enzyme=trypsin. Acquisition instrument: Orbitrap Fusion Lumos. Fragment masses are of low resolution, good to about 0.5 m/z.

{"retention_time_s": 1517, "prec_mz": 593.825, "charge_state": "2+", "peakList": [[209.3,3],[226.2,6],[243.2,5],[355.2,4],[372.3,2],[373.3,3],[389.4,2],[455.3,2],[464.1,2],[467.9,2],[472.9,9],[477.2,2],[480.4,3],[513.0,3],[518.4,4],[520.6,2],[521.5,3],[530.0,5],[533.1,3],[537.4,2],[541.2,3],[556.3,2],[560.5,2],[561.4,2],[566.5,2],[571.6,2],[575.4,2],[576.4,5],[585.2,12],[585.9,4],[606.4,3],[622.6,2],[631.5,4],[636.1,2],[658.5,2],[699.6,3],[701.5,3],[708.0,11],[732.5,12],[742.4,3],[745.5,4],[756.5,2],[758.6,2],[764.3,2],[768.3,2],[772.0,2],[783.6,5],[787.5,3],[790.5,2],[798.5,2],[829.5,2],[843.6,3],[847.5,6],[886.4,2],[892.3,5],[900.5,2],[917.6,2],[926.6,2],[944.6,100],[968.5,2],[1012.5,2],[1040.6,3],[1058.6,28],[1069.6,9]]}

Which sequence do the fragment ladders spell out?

Precursor m/z 593.825 at 2+ works out to 1185.635 Da neutral mass.

We read the y series from the C-terminus, starting from water plus a proton (19.018):
y? 389.4: +370.4 = a gap (residues unknown)
y? 518.4: +129.0 = E
y? 631.5: +113.1 = L/I
y? 732.5: +101.0 = T
y? 847.5: +115.0 = D
y? 944.6: +97.1 = P
y? 1058.6: +114.0 = N
Spacing between the final y ion and MH+: 128.0 = K/Q

From the N-terminus, the b series, with one proton (1.007) as its origin:
b2 243.2: +242.2 = perhaps E + L/I, or K/Q + N (order unknown)
b4 455.3: +212.1 = perhaps D + P, or L/I + V (order unknown)
b5 556.3: +101.0 = T
b7 798.5: +242.2 = perhaps E + L/I, or K/Q + N (order unknown)
b9 1012.5: +214.0 = perhaps D + V, or L/I + T (order unknown)
End of the b ladder to MH+ - H2O: 156.1 = R

That gives (K/Q)NPDTLE[214.0]R; these steps do not settle the rest. L is written for L/I.

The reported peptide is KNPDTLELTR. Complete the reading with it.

214.0 = LT (calculated 214.132)
Calculated mass 1185.635 Da; observed 1185.635 Da.

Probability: 99%
Interpreted peaks: b2-NH3 226.2, b2 243.2, y3-NH3 372.3, y3 389.4, b4 455.3, y8++ 472.9, y4 518.4, b5 556.3, parent-H2O++ 585.2, y5 631.5, y6 732.5, b7 798.5, y7-H2O 829.5, y7 847.5, y8-H2O 926.6, y8 944.6, b9 1012.5, y9-H2O 1040.6, y9 1058.6